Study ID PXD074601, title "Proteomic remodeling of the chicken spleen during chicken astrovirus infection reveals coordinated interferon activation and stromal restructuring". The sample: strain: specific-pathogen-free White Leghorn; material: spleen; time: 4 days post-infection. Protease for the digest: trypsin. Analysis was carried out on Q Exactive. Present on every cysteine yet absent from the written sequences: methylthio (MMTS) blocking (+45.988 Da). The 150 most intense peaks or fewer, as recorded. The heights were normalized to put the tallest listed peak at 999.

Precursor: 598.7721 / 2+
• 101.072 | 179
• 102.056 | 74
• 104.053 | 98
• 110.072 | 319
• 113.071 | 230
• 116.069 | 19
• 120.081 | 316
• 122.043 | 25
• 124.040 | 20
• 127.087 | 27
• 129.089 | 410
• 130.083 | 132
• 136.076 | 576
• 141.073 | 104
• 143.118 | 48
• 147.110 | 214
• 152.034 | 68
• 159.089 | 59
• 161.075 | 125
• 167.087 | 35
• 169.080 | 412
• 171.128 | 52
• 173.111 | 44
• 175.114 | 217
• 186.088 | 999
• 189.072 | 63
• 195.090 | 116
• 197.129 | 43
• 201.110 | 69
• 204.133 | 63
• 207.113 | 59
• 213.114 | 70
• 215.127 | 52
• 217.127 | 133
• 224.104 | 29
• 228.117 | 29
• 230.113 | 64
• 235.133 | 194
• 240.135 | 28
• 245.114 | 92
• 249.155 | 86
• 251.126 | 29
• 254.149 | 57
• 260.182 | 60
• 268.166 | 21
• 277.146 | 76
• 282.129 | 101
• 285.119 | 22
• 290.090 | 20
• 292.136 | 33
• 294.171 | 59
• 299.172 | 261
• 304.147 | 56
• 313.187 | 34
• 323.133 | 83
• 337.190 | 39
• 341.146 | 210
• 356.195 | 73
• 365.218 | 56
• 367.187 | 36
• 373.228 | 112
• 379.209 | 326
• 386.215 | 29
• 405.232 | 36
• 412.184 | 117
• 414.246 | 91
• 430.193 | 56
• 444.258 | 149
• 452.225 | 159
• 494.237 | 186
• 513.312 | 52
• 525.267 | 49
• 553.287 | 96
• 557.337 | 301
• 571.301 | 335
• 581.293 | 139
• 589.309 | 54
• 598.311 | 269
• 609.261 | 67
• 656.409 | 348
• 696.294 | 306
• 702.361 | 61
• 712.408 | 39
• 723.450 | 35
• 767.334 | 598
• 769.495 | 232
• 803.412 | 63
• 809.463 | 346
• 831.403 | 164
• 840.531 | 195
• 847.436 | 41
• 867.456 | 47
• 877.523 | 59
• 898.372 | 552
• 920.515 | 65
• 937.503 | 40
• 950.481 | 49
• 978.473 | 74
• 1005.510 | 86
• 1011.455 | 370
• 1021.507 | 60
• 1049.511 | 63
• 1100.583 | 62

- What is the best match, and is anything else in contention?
  GQLMASDDFGR (very high, 99%)

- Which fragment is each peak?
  [(186.088, "b2"), (767.334, "y7"), (898.372, "y8"), (1011.455, "y9"), (379.209, "y3"), (120.081, "immonium F"), (696.294, "y6"), (299.172, "b3"), (494.237, "y4"), (101.072, "immonium Q"), (104.053, "immonium M"), (609.261, "y5")]